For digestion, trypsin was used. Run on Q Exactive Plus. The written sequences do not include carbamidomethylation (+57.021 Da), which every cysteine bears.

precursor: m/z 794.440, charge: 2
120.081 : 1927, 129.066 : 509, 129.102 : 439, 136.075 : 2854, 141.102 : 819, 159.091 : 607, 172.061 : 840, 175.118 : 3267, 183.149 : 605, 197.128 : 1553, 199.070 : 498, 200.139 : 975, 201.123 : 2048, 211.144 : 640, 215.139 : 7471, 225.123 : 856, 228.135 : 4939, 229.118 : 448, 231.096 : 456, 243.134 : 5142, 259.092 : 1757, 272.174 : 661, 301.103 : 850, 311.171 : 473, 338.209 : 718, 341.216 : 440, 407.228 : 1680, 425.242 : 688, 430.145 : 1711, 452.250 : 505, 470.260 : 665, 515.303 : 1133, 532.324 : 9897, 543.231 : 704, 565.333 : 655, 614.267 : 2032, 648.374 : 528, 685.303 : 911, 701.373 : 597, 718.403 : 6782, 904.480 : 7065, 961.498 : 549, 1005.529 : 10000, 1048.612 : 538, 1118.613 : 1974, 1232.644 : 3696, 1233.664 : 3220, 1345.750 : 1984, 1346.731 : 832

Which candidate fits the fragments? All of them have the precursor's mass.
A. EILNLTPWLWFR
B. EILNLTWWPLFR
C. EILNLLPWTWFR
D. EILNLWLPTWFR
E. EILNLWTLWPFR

B fits best. Match counts for b and y ions: 8 for A, 10 for B, 7 for C, 7 for D and 8 for E.

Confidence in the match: 99%
Peak labels: 120.081 is imm. F | 159.091 is imm. W | 175.118 is y1 | 183.149 is int PL-CO | 200.139 is int LN-CO | 211.144 is int PL | 215.139 is a2 | 225.123 is b2-H2O | 228.135 is int LN | 243.134 is b2 | 338.209 is b3-H2O | 341.216 is int ILN | 452.250 is b4-H2O | 470.260 is b4 | 532.324 is y4 | 565.333 is b5-H2O | 701.373 is y5-NH3 | 718.403 is y5 | 904.480 is y6 | 1005.529 is y7 | 1118.613 is y8 | 1232.644 is y9 | 1345.750 is y10